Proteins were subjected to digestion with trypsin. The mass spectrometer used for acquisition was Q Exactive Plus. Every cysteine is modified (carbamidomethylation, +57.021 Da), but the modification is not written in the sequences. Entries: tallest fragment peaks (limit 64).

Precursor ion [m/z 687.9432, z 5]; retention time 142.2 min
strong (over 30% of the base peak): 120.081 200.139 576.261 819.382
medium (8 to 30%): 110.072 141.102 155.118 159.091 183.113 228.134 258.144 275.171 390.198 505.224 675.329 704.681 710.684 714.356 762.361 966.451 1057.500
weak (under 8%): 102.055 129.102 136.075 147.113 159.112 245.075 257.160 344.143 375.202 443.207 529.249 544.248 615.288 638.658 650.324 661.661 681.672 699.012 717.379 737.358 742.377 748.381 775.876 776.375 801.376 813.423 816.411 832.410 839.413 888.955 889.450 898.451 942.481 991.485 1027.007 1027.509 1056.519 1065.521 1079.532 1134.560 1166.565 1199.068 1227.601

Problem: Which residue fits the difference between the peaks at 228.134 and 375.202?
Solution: The residue matching the gap of 147.068 is phenylalanine (F), residue mass 147.068.

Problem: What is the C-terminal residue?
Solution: Residue: lysine (K).

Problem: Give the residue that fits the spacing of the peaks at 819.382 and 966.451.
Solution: A residue mass of 147.068, that of phenylalanine (F), matches the observed gap of 147.069.

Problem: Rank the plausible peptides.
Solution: NIFTGHTAVVEDVAWHLLHESLFGSVADDQK
Estimated confidence: 99%
Other possibilities: nothing close

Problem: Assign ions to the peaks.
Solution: 147.113 y1 | 275.171 y2 | 390.198 y3 | 505.224 y4 | 576.261 y5 | 675.329 y6 | 762.361 y7 | 819.382 y8 | 966.451 y9 | 1079.532 y10 | 1166.565 y11 | 898.451 y16(2+) | 991.485 y17(2+) | 1027.007 y18(2+) | 832.410 y22(3+) | 228.134 b2 | 375.202 b3 | 129.102 y1-18 | 257.160 y2-18 | 258.144 y2-17 | 801.376 y8-18 | 200.139 a2 | 245.075 internal ED | 344.143 internal VED | 102.055 imm E | 110.072 imm H | 120.081 imm F | 159.091 imm W | 1027.509 y18(2+) M+1